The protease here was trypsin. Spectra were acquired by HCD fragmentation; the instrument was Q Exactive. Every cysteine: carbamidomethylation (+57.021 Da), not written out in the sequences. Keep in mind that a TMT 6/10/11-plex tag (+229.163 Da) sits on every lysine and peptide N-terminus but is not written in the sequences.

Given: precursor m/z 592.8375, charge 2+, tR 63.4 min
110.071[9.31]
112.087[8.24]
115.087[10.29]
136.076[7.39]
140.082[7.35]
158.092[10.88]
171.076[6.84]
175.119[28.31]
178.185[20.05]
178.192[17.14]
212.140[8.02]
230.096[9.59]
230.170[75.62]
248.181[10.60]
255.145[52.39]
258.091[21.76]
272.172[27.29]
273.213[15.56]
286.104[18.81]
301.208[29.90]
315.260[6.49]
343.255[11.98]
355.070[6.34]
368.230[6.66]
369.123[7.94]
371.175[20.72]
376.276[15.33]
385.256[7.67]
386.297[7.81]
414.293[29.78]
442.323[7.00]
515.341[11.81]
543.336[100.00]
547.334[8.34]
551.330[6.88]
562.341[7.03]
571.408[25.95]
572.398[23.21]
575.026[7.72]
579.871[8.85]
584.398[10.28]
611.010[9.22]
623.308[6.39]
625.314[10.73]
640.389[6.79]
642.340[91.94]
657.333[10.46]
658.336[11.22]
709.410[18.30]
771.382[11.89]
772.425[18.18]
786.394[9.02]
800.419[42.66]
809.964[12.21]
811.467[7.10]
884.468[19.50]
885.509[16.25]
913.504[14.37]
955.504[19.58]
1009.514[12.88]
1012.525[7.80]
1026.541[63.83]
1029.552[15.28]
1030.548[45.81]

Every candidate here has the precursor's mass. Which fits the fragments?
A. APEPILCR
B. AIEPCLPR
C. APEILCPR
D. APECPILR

It's B: AIEPCLPR. b and y ions matched to peaks: 3 for A, 12 for B, 6 for C and 3 for D.

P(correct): 0.99
Peak labels:
112.087 → imm(R-17)
158.092 → y1-17
175.119 → y1
230.096 → PC-28 internal
230.170 → cleaved tag
255.145 → y2-17
258.091 → PC internal
272.172 → y2
273.213 → a1
301.208 → b1
368.230 → y3-17
371.175 → PCL internal
385.256 → y3
386.297 → a2
414.293 → b2
515.341 → a3
543.336 → b3
625.314 → y5-17
640.389 → b4
642.340 → y5
771.382 → y6
772.425 → a5
800.419 → b5
884.468 → y7
885.509 → a6
913.504 → b6